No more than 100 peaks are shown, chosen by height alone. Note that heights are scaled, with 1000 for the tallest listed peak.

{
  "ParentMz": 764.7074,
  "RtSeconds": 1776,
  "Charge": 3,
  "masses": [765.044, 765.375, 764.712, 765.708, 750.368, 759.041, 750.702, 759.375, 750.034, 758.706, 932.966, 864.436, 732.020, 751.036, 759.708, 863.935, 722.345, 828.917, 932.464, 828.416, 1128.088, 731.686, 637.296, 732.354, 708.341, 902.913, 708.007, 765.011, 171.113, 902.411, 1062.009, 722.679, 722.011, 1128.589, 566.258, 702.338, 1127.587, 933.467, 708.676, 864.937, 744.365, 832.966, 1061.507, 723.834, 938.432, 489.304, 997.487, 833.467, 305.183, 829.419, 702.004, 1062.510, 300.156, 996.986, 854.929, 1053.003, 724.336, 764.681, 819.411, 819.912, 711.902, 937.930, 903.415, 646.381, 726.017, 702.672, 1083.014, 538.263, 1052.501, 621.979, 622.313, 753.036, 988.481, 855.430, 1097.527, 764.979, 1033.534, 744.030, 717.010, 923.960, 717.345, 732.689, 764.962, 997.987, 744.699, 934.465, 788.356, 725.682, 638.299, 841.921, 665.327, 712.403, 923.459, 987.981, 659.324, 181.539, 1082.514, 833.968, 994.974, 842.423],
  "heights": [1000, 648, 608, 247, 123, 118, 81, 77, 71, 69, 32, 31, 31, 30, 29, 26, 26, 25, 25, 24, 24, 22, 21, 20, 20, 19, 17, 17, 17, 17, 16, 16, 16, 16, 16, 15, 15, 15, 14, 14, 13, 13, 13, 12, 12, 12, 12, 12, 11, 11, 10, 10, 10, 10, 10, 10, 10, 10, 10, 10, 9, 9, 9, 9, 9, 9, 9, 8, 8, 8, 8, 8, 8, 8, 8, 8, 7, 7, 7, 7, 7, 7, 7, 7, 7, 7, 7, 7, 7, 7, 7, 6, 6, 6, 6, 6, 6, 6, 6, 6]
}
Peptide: VAEEHAPSIVFIDEIDAIGTK plus a calcium ion in place of two protons (+37.947 Da), site not determined
ID confidence: 0.90
Taxon: Homo sapiens
Precursor neutral mass: 2291.100 Da
Assigned peaks: 764.712 = p+++ | 759.041 = p-NH3+++ | 759.375 = p-NH3+++ iso1 | 758.706 = p-H2O+++ | 932.966 = y17++ iso1 | 864.436 = y16++ iso1 | 732.020 = y20+++ iso1 | 759.708 = p-NH3+++ iso2 | 863.935 = y16++ | 828.917 = y15++ iso1 | 932.464 = y17++ | 828.416 = y15++ | 731.686 = y20+++ | 637.296 = b6+ | 732.354 = y20+++ iso2 | 708.341 = y19+++ iso1 | 902.913 = b16++ iso1 | 708.007 = y19+++ | 171.113 = b2+ | 902.411 = b16++ | 1062.009 = y19++ iso1 | 566.258 = b5+ | 933.467 = y17++ iso2 | 708.676 = y19+++ iso2 | 864.937 = y16++ iso2 | 1061.507 = y19++ | 938.432 = b17++ iso1 | 489.304 = y5+ | 997.487 = y18++ iso1 | 305.183 = y3+ | 829.419 = y15++ iso2 | 1062.510 = y19++ iso2 | 300.156 = b3+ | 996.986 = y18++ | 854.929 = y16-H2O++ | 1053.003 = y19-H2O++ iso1 | 819.411 = y15-H2O++ | 819.912 = y15-H2O++ iso1 | 937.930 = b17++ | 903.415 = b16++ iso2 | 538.263 = a5+ | 1052.501 = y19-H2O++ | 988.481 = y18-H2O++ iso1 | 855.430 = y16-H2O++ iso1 | 1033.534 = b10+ | 923.960 = y17-H2O++ iso1 | 732.689 = y20+++ iso3 | 997.987 = y18++ iso2 | 788.356 = b14++ | 638.299 = b6+ iso1 | 923.459 = y17-H2O++ | 987.981 = y18-H2O++

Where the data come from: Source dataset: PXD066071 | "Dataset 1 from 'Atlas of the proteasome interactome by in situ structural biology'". The biological material was derived from Homo sapiens. Cells crosslinked with SDA and UV, streptavidin pull-down, TEV elution, digestion; peptides fractionated by size exclusion (Superdex 30) then SCX; Orbitrap Eclipse, BoxCar acquisition, optional FAIMS. Experimental condition: treatment: in situ SDA crosslinking with UV; fraction: SEC fraction 5. Protease used: trypsin. Analysis was carried out on Orbitrap Eclipse.